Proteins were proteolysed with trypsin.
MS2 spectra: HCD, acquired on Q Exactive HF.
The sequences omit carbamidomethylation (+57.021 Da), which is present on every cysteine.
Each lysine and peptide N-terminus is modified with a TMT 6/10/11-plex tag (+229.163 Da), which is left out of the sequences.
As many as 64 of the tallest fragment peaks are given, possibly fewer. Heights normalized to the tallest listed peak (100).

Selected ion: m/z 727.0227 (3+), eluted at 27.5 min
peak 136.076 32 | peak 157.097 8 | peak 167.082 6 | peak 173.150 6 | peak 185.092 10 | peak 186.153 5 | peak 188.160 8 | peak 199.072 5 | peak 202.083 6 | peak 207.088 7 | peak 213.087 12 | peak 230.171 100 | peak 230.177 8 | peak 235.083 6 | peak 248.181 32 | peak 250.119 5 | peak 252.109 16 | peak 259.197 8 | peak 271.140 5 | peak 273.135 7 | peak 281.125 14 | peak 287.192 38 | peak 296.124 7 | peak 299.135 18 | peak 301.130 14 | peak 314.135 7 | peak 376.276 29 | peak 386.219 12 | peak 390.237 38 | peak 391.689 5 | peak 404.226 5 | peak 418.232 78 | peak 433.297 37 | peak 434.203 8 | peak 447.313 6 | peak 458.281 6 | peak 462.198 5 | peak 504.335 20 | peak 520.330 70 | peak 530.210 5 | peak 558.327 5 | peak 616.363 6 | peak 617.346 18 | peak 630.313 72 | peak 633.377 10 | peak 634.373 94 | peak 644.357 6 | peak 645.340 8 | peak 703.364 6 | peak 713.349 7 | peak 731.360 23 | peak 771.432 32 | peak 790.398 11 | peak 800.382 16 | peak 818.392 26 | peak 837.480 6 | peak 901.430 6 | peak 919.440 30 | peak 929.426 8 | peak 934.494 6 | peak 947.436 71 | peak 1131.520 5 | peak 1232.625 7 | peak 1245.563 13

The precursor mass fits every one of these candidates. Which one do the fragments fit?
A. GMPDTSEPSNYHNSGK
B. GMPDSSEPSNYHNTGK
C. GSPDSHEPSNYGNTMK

A, namely GMPDTSEPSNYHNSGK.

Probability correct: 99%
Peak labels:
immonium Y	136.076
internal PS-CO	157.097
internal PS-H2O	167.082
internal PS	185.092
internal SN	202.083
internal PD	213.087
whole tag	230.171
internal HN	252.109
a1	259.197
internal YH-CO	273.135
internal PSN-H2O	281.125
b1	287.192
internal PDT-H2O	296.124
internal PSN	299.135
internal YH	301.130
internal PDT	314.135
y1	376.276
y5++	386.219
a2	390.237
b2	418.232
y2	433.297
internal PSNY	462.198
y3	520.330
internal PDTSE	530.210
y4-H2O	616.363
y4-NH3	617.346
b4	630.313
y4	634.373
a5	703.364
b5-H2O	713.349
b5	731.360
y5	771.432
a6	790.398
b6-H2O	800.382
b6	818.392
a7	919.440
b7-H2O	929.426
y6	934.494
b7	947.436
b9	1131.520
y9	1232.625
b10	1245.563